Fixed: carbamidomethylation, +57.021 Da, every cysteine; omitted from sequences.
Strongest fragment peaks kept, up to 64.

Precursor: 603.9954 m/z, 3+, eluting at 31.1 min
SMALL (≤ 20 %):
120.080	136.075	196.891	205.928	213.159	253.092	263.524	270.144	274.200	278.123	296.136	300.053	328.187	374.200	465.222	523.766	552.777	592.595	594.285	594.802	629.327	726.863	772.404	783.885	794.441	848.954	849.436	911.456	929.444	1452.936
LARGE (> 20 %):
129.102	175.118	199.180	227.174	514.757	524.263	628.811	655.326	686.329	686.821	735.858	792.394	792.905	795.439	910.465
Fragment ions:
* 792.394 = y7
* 227.174 = b2
* 686.329 = y12(2+)
* 735.858 = y13(2+)
* 199.180 = a2
* 628.811 = y11(2+)
* 175.118 = y1
* 655.326 = y6
* 514.757 = y9(2+)
* 783.885 = y14-NH3(2+)
* 929.444 = y8
* 848.954 = y15(2+)
* 278.123 = int. HGT-H2O
* 296.136 = int. HGT
* 465.222 = y8(2+)
* 726.863 = y13-H2O(2+)
* 328.187 = int. IVD
* 213.159 = int. IV
Proposed sequence: ILIVDLDVHHGHGTQR (secure)
Calculated mass: 1808.9646 Da
Error: -0.1 ppm
Bonds covered: 10 of 15
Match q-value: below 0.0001
Protein match: Histone deacetylase 6 (hda-6, Q20296)
Observed mass: 1808.964 Da

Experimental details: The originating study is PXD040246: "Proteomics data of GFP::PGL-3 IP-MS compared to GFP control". The sample was sourced from Caenorhabditis elegans. Experimental condition: material: embryos; treatment: heat stress (26 °C); extract: GFP-Trap immunoprecipitation. The digest was prepared with trypsin. Peptides were fragmented with HCD and the spectra were recorded on Orbitrap Exploris 480.